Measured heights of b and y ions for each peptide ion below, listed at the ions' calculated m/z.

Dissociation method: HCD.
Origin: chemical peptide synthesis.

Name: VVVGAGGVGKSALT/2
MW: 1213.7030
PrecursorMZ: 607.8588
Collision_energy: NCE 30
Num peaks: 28
120.07 18 y1
199.14 100 b2
233.15 14 y2
298.21 13 b3
355.23 10 b4
426.27 7 b5
430.75 1 y10^2
456.27 4 b11^2
483.29 3 b6
491.79 2 b12^2
508.79 11 y12^2
519.31 4 y5
540.31 8 b7
558.32 4 y13^2
576.34 26 y6
639.38 5 b8
675.40 6 y7
696.40 2 b9
732.43 12 y8
789.45 36 y9
824.50 1 b10
860.48 13 y10
911.53 4 b11
917.51 49 y11
982.57 20 b12
1016.57 32 y12
1095.65 4 b13
1115.64 1 y13

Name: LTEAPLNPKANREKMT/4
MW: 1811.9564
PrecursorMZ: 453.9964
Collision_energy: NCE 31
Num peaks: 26
120.07 17 y1
215.14 25 b2
251.11 5 y2
358.86 3 y9^3
379.20 4 y3
396.88 2 y10^3
415.22 2 b4
425.22 2 y7^2
434.57 2 y11^3
466.92 100 y12^3
478.93 1 b13^3
489.26 7 y8^2
490.60 22 y13^3
512.27 1 b5
537.79 48 y9^2
567.30 3 y15^3
594.81 41 y10^2
651.35 24 y11^2
699.88 100 y12^2
735.40 72 y13^2
778.39 3 y6
799.92 8 y14^2
849.42 9 y7
977.52 2 y8
1074.57 17 y9
1188.62 2 y10

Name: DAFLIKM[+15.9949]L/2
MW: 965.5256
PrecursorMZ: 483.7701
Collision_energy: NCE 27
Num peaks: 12
132.10 49 y1
187.07 46 b2
279.14 34 y2
334.14 80 b3
390.74 16 y6^2
407.23 81 y3
447.22 16 b4
520.32 100 y4
560.31 8 b5
633.40 78 y5
780.47 46 y6
835.44 17 b7

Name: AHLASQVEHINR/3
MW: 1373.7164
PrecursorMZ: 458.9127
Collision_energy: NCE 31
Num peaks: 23
175.12 9 y1
209.10 100 b2
270.16 19 y4^2
289.16 18 y2
322.19 26 b3
334.68 3 y5^2
384.21 6 y6^2
393.22 7 b4
402.25 35 y3
448.24 5 y7^2
480.26 5 b5
491.76 30 y8^2
527.28 36 y9^2
539.30 64 y4
583.82 26 y10^2
608.32 12 b6
668.35 60 y5
707.38 5 b7
767.42 35 y6
836.43 3 b8
895.47 9 y7
982.51 17 y8
1053.54 6 y9

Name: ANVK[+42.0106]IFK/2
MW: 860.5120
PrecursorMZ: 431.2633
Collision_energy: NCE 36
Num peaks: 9
147.11 61 y1
186.09 87 b2
285.16 18 b3
294.18 100 y2
407.27 44 y3
455.26 2 b4
577.37 59 y4
676.44 30 y5
790.48 10 y6

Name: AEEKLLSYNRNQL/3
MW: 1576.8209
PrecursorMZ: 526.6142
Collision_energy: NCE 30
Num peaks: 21
132.10 62 y1
201.09 100 b2
330.13 14 b3
342.70 5 b6^2
458.22 18 b4
504.27 11 y8^2
530.30 23 y4
571.31 59 b5
602.82 10 b10^2
644.35 93 y5
659.84 42 b11^2
684.39 41 b6
689.38 52 y11^2
723.87 42 b12^2
753.90 25 y12^2
771.42 58 b7
807.41 45 y6
894.44 52 y7
934.49 5 b8
1007.53 18 y8
1120.61 8 y9

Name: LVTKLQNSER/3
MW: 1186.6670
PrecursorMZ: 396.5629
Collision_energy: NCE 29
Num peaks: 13
175.12 10 y1
213.16 8 b2
304.16 2 y2
391.19 6 y3
437.74 34 y7^2
442.30 3 b4
488.26 60 y8^2
505.24 19 y4
537.80 21 y9^2
633.30 46 y5
746.38 100 y6
874.47 10 y7
975.52 2 y8

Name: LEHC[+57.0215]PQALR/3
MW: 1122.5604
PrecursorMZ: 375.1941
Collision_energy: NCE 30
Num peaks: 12
175.12 100 y1
243.13 3 b2
270.62 2 b4^2
288.20 41 y2
292.68 7 y5^2
359.24 83 y3
380.19 23 b3
441.22 11 y7^2
487.30 18 y4
540.22 21 b4
584.35 67 y5
744.38 33 y6

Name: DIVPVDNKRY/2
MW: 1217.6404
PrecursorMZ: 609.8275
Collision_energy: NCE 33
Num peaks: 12
229.12 50 b2
328.19 4 b3
338.18 1 y2
397.71 3 y6^2
446.24 62 y7^2
466.28 1 y3
495.77 11 y8^2
580.32 10 y4
695.35 19 y5
794.42 12 y6
891.47 100 y7
990.54 7 y8